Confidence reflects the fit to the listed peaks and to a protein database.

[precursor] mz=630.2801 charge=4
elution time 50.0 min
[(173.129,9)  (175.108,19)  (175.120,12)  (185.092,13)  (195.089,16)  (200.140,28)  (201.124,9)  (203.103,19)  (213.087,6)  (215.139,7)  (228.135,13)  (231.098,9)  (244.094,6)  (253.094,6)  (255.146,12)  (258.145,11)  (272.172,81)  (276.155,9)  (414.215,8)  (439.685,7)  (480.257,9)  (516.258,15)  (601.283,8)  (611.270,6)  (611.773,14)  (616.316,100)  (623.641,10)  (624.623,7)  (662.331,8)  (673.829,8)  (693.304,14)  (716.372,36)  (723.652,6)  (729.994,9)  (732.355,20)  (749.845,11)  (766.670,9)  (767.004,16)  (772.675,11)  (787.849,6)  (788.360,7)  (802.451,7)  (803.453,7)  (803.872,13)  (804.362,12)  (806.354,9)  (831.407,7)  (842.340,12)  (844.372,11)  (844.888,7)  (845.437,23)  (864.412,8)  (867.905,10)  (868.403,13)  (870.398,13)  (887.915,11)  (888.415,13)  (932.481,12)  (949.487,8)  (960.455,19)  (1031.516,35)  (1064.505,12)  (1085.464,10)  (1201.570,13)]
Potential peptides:
* TTEEADHQMEDPFRDPFAEPR	0.99
Modified residues: none
Theoretical neutral mass: 2517.0867 Da
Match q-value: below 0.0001
Neutral mass: 2517.091 Da
Fragment ions: 175.108 [a2], 175.120 [y1], 185.092 [b2-H2O], 203.103 [b2], 255.146 [y2-NH3], 272.172 [y2], 516.258 [internal DPFR], 616.316 [y10^2+], 624.623 [y15^3+], 673.829 [y11^2+], 716.372 [y6], 772.675 [y19^3+], 803.872 [y13^2+], 806.354 [y20^3+], 831.407 [y7], 867.905 [y14^2+], 868.403 [y14^2+ 13C], 1085.464 [y18-NH3^2+]

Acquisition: Enzyme: trypsin. For these spectra the fragmentation method was HCD.